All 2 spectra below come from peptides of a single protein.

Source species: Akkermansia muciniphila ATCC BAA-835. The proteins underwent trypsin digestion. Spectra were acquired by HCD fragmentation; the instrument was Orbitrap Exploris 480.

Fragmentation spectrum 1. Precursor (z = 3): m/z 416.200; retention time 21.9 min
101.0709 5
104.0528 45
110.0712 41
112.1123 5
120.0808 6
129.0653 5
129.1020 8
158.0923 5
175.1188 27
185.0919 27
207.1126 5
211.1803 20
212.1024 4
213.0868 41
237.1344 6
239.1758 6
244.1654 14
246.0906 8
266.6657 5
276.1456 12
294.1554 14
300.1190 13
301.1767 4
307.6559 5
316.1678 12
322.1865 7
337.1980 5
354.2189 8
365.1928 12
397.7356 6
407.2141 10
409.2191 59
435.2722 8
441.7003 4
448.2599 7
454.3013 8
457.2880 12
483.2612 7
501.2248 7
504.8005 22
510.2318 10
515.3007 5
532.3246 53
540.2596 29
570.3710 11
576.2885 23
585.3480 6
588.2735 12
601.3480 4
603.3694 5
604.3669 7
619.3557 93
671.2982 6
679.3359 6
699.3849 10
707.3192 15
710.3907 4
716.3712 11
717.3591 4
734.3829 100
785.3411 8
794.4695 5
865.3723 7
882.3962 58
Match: AGVHPNMMSFR 99%
Explained peaks: 101.0709: a2, 104.0528: imm(M), 110.0712: imm(H), 120.0808: imm(F), 129.0653: b2, 158.0923: y1-NH3, 175.1188: y1, 294.1554: int. GVH, 322.1865: y2, 337.1980: a4, 365.1928: b4, 409.2191: y3, 441.7003: y7²⁺, 501.2248: y8-H2O²⁺, 510.2318: y8²⁺, 540.2596: y4, 576.2885: b6, 588.2735: y10²⁺, 671.2982: y5, 785.3411: y6, 865.3723: y7-NH3, 882.3962: y7

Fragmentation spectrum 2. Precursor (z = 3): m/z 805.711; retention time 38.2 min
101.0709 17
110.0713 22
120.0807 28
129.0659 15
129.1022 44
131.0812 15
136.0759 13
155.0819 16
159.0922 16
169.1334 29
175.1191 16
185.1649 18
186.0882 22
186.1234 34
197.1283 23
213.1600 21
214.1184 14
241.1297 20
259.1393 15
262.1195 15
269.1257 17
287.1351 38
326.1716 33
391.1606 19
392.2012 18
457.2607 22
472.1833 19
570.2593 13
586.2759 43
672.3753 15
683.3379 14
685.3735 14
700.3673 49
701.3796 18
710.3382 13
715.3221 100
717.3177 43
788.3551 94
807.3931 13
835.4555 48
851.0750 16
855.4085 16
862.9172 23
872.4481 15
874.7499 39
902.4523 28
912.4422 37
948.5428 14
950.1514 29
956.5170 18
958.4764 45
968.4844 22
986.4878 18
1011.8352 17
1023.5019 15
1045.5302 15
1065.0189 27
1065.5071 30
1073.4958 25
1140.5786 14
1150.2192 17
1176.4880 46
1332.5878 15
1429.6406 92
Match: AGGTPVEFNLPGVCDGIAMGHGGMK 99%
Explained peaks: 101.0709: a2, 110.0713: imm(H), 120.0807: imm(F), 129.0659: b2, 129.1022: y1-H2O, 155.0819: int. PG, 169.1334: int. PV-CO, 186.0882: b3, 197.1283: int. PV, 259.1393: a4, 262.1195: int. FN, 269.1257: b4-H2O, 287.1351: b4, 326.1716: int. PVE, 391.1606: int. EFN, 392.2012: y4, 472.1833: int. PGVCD, 586.2759: y6, 700.3673: int. PVEFNL, 715.3221: y15²⁺, 717.3177: y7, 788.3551: y8, 855.4085: b9-H2O, 958.4764: y10, 968.4844: b10-H2O, 986.4878: b10, 1065.0189: y21²⁺, 1073.4958: y11, 1140.5786: b12, 1176.4880: y12, 1332.5878: y14, 1429.6406: y15

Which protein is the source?
Dihydroxy-acid dehydratase (ilvD, B2UR52).

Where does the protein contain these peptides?
AGGTPVEFNLPGVCDGIAMGHGGMK (64-88), AGVHPNMMSFR (393-403).

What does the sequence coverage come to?
They cover 6% of the protein, 36 of its 558 residues.